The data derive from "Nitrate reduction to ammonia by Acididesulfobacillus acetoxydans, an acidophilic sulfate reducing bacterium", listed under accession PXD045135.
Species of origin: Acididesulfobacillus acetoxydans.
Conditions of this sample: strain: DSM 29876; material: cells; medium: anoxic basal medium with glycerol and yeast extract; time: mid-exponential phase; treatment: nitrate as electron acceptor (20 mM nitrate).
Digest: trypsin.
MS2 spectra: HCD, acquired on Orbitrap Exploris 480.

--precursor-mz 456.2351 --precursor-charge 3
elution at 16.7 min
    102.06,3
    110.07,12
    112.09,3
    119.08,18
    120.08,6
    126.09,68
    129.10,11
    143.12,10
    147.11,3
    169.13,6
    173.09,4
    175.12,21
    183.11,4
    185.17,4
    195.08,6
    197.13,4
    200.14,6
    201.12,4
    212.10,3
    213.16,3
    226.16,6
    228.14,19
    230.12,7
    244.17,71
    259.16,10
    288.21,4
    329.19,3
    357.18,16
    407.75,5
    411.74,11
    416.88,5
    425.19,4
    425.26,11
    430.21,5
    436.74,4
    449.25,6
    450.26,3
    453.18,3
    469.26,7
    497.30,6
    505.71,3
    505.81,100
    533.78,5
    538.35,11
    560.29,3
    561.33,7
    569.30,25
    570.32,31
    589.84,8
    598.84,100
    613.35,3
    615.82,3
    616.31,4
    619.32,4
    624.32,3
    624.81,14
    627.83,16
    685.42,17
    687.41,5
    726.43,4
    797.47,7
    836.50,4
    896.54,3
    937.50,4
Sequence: TQAEDHFLHLR
Confidence: very strong, 99%
Calculated monoisotopic mass: 1365.6789 Da
Mass error: +3.3 ppm
Share of listed intensity explained: 22%
Bonds covered: 9 of 10
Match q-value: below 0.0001
From protein: ABC transporter (DEACI_1023, A0A8S0X3U3)
Protein positions: 266-276
Order not shown by the fragments: T1-Q2
Annotation: y9^2+ at 569.30 | y1 at 175.12 | y5 at 685.42 | y10-NH3^2+ at 624.81 | imm H at 110.07 | y6^2+ at 411.74 | y3 at 425.26 | y4 at 538.35 | b2 at 230.12 | y7^2+ at 469.26 | imm F at 120.08 | y8^2+ at 533.78 | y2 at 288.21 | y7 at 937.50 | y10-H2O^2+ at 624.32 | imm E at 102.06 | internal-AEDH at 453.18 | y9-H2O^2+ at 560.29 | imm R-NH3 at 112.09 | b2-H2O at 212.10